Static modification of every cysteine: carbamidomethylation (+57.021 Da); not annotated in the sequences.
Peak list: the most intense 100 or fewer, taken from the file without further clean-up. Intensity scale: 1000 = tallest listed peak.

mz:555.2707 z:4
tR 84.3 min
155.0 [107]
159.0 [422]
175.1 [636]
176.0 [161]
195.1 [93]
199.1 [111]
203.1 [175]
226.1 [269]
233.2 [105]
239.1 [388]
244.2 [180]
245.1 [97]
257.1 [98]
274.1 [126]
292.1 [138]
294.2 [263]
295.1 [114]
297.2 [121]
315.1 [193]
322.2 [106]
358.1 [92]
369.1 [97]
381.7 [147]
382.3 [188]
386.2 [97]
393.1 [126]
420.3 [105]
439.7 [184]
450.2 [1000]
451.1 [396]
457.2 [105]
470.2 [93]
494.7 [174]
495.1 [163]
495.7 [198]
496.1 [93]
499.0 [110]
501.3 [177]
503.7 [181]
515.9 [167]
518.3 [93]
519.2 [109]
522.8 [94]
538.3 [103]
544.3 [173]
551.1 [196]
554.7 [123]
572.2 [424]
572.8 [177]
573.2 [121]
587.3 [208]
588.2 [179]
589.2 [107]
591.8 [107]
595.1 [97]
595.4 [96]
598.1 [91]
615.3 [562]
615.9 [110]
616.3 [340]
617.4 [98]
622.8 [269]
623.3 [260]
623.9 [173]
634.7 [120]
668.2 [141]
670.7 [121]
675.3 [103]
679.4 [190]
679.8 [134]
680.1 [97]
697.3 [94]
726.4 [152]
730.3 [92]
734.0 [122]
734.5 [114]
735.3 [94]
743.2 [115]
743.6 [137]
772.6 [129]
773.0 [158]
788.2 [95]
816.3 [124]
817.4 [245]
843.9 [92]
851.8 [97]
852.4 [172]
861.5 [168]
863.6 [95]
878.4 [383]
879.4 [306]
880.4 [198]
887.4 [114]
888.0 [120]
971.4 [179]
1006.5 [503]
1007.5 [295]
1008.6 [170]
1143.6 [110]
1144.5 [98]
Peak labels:
* 175.1 = y1 +R
* 322.2 = y2 +F
* 450.2 = y4 +GA
* 587.3 = y5 +H
* 878.4 = y8 +GSF
* 1006.5 = y9 +Q
* 1143.6 = y10 +H
* 572.2 = y10^2
* 622.8 = y11^2 +T
* 679.4 = y12^2 +L
* 772.6 = y13^2 +W
* 203.1 = b2 +MA
* 675.3 = b7
* 538.3 = b10^2 +WLT
* 816.3 = b15^2 or y14^2
* 159.0 = immonium W
* 451.1 = y4 isotope
* 1007.5 = y9 isotope
* 1144.5 = y10 isotope
Likeliest peptide: MADKAASWLTHQGSFHGAFR [99%]
Elemental formula: C99H144N30O27S | Precursor mass error: -0.0 ppm | Backbone bonds with an ion: 11 of 19 | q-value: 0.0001 | Source protein: Complement C4-B (C4b, P01029) | Residues: 1277-1296 | Species: Mus musculus

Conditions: Sample organism: Mus musculus. Enzyme used for proteolysis: trypsin. Low-resolution MS/MS; allow 0.5 m/z on fragment masses.